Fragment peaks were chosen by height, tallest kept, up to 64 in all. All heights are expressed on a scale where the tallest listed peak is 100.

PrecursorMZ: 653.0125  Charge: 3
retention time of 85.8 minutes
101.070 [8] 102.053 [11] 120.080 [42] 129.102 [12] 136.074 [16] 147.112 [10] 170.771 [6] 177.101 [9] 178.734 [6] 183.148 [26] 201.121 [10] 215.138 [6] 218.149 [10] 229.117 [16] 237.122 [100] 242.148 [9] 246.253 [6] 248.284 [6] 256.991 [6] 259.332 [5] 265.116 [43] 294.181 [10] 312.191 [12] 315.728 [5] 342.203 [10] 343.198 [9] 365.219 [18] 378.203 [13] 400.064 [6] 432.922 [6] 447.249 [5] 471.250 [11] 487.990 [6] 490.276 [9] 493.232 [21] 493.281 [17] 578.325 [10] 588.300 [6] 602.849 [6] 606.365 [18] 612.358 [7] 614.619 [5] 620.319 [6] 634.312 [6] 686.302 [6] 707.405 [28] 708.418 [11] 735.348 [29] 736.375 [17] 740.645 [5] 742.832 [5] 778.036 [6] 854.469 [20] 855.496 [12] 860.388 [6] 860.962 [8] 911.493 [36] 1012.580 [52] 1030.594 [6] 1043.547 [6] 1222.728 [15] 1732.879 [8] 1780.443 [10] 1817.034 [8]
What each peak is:
y1 +K 147.112
y2 +A 218.149
y3 +F 365.219
y4 +Q 493.281
y5 +L 606.365
y6 +T 707.405
y7 +F 854.469
y8 +G 911.493
b2 +TY 265.116
b3 +L 378.203
b4 +D 493.232
b6 +IE 735.348
y1-18 129.102
y2-17 201.121
y8-18^2 447.249
y11-18^2 602.849
b5-18 588.300
a2 237.122
int(IT) 215.138
int(LD) 229.117
int(LQ) 242.148
int(PIT-18) 294.181
int(PIT) 312.191
int(LDI) 342.203
int(TLQ) 343.198
Q immonium 101.070
E immonium 102.053
F immonium 120.080
Y immonium 136.074
Candidates:
1. TYLDIEPITGFTLQFAK 0.99
Matched intensity: 63%
Bond coverage: 12 of 16
Source protein: Platelet glycoprotein 4 (CD36, P16671)
Location: 369-385
Species: Homo sapiens
Measured neutral mass: 1956.016 Da
Residues whose order the peaks leave open: T1-Y2, I5-E6, P7-T9

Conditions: Biological source: Homo sapiens. Protease: trypsin. The peptide ions were fragmented by HCD.